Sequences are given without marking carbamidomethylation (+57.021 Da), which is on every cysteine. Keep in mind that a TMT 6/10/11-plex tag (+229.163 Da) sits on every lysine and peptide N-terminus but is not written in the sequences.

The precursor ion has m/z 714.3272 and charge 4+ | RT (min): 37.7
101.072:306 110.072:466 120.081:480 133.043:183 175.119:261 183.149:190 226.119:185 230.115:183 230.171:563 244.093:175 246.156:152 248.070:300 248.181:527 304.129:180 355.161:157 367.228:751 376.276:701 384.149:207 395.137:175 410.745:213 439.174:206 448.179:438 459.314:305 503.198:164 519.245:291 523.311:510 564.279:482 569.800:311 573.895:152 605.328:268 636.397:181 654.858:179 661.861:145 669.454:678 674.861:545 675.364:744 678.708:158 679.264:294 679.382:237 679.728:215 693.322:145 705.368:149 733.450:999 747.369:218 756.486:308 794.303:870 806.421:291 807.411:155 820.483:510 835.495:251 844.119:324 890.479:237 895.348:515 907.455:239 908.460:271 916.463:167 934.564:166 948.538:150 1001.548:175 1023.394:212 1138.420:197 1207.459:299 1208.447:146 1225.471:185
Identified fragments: 101.072 (immonium Q) | 120.081 (immonium F) | 133.043 (immonium C(cam)) | 230.115 (int(TQ)) | 230.171 (cleaved tag) | 244.093 (int(QD)) | 248.070 (int(SC)) | 367.228 (y4 2+) | 376.276 (y1) | 395.137 (int(SCF)) | 410.745 (y5 2+) | 459.314 (y2-CH4SO) | 519.245 (b2) | 523.311 (y2) | 636.397 (y3) | 669.454 (y4-CH4SO) | 733.450 (y4) | 756.486 (y5-CH4SO) | 794.303 (b4) | 820.483 (y5) | 895.348 (b5) | 948.538 (y6) | 1207.459 (b8-H2O) | 1208.447 (b8-NH3) | 1225.471 (b8)
Peptide: ECCDTQDSVSCFSTQSPLM(ox)K - very strong, 99%
Mods: oxidation on M19; Theoretical neutral mass: 2853.2695 Da; Share of listed intensity explained: 50%; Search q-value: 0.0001; From protein: Vitamin D-binding protein (Gc, P04276); Protein positions: 374-393; Residues whose order the peaks leave open: E1-C2, C3-D4, Q6-S8, V9-T14

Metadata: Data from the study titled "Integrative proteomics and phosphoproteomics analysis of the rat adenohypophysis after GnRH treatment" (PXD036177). Sample organism: Rattus norvegicus. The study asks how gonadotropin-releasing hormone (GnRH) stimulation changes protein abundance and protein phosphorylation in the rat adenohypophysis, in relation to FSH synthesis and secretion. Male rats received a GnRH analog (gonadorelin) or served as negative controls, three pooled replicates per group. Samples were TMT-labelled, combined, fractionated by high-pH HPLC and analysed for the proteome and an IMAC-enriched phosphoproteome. Conditions of this sample: material: adenohypophysis; multiplexed conditions: negative control and GnRH (gonadorelin) treated. The peptides result from digestion with trypsin. MS/MS on Q Exactive HF, fragmentation by HCD.